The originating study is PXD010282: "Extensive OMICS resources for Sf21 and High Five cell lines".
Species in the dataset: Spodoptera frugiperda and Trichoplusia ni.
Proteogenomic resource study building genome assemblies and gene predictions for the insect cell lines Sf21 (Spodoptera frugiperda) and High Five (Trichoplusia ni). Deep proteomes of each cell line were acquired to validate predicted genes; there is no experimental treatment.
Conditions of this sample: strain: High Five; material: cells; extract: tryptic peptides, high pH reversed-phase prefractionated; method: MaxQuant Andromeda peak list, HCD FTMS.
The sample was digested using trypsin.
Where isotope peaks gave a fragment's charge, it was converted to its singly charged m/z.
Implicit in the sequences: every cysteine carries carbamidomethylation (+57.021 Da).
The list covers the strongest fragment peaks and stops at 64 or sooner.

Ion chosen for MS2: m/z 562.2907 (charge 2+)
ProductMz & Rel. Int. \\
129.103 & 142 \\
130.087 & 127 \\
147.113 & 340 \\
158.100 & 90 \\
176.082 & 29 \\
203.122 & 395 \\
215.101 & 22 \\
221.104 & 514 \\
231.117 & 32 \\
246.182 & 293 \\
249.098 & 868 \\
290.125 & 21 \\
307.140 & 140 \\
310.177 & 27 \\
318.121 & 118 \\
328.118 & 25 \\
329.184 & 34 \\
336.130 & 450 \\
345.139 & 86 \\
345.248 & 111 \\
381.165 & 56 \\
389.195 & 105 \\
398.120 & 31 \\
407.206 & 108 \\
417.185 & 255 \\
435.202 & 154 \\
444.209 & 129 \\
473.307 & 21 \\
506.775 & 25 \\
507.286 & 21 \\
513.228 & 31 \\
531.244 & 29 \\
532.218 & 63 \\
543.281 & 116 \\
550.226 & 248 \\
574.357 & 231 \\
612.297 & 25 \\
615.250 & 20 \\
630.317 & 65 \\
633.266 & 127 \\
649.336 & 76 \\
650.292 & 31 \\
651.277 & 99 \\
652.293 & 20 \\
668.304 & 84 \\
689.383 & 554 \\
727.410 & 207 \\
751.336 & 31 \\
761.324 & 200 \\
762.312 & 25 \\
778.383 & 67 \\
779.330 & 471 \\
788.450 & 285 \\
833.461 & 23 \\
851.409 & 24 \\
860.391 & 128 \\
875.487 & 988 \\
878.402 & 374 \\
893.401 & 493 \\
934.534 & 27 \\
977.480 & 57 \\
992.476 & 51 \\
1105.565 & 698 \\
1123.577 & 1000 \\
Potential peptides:
* [-17.0265]-QHSVDTQVVK [0.99]
Modified residues: cyclisation to pyroglutamate on the N-terminus
Share of listed intensity explained: 74%
Bonds covered: 9 of 9
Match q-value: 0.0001
Order not fixed by the main ion series: none
Labelled peaks: [(129.10, "y1-H2O"), (130.09, "y1-NH3"), (147.11, "y1"), (215.10, "int. VD"), (221.10, "a2"), (246.18, "y2"), (249.10, "b2"), (318.12, "b3-H2O"), (329.18, "int. TQV"), (336.13, "b3"), (345.14, "int. DTQ"), (345.25, "y3"), (381.17, "b7-H2O++"), (407.21, "a4"), (417.19, "b4-H2O"), (435.20, "b4"), (444.21, "int. VDTQ"), (473.31, "y4"), (506.78, "y9++"), (532.22, "b5-H2O"), (550.23, "b5"), (574.36, "y5"), (633.27, "b6-H2O"), (651.28, "b6"), (689.38, "y6"), (751.34, "a7"), (761.32, "b7-H2O"), (762.31, "b7-NH3"), (779.33, "b7"), (788.45, "y7"), (860.39, "b8-H2O"), (875.49, "y8"), (878.40, "b8"), (977.48, "b9"), (1123.58, "parent")]